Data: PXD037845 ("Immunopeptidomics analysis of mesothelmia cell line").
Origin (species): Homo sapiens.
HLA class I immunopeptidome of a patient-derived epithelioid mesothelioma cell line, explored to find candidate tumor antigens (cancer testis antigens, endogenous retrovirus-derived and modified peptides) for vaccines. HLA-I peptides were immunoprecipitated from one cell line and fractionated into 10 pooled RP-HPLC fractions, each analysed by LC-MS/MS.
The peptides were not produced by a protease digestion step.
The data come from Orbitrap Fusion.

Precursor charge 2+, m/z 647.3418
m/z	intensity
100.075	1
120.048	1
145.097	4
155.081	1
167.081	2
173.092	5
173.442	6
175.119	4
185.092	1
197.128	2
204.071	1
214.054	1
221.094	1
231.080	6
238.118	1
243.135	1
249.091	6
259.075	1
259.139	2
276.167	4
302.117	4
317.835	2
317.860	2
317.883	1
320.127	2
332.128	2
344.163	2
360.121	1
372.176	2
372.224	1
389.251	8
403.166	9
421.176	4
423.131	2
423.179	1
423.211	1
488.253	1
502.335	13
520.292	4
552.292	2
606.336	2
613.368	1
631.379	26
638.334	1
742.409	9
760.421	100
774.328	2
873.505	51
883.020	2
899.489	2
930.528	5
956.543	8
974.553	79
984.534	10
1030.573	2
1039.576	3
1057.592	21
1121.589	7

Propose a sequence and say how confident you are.
1. ATM(ox)TIEELLTR 0.99

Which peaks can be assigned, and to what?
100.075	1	?
120.048	1	?
145.097	4	a2
155.081	1	b2-H2O
167.081	2	?
173.092	5	b2
173.442	6	?
175.119	4	y1
185.092	1	?
197.128	2	?
204.071	1	?
214.054	1	?
221.094	1	internal-TM(ox)-CO
231.080	6	internal-TM(ox)-H2O
238.118	1	?
243.135	1	internal-IE
249.091	6	internal-TM(ox)
259.075	1	?
259.139	2	y2-NH3
276.167	4	y2
302.117	4	b3-H2O
317.835	2	?
317.860	2	?
317.883	1	?
320.127	2	b3
332.128	2	?
344.163	2	?
360.121	1	?
372.176	2	internal-IEE
372.224	1	y3-NH3
389.251	8	y3
403.166	9	b4-H2O
421.176	4	b4
423.131	2	?
423.179	1	?
423.211	1	?
488.253	1	?
502.335	13	y4
520.292	4	?
552.292	2	y9-H2O 2+
606.336	2	?
613.368	1	y5-H2O
631.379	26	y5
638.334	1	prec-H2O 2+
742.409	9	y6-H2O
760.421	100	y6
774.328	2	b7-H2O
873.505	51	y7
883.020	2	?
899.489	2	?
930.528	5	?
956.543	8	y8-H2O
974.553	79	y8
984.534	10	?
1030.573	2	?
1039.576	3	?
1057.592	21	y9-CH4SO
1121.589	7	y9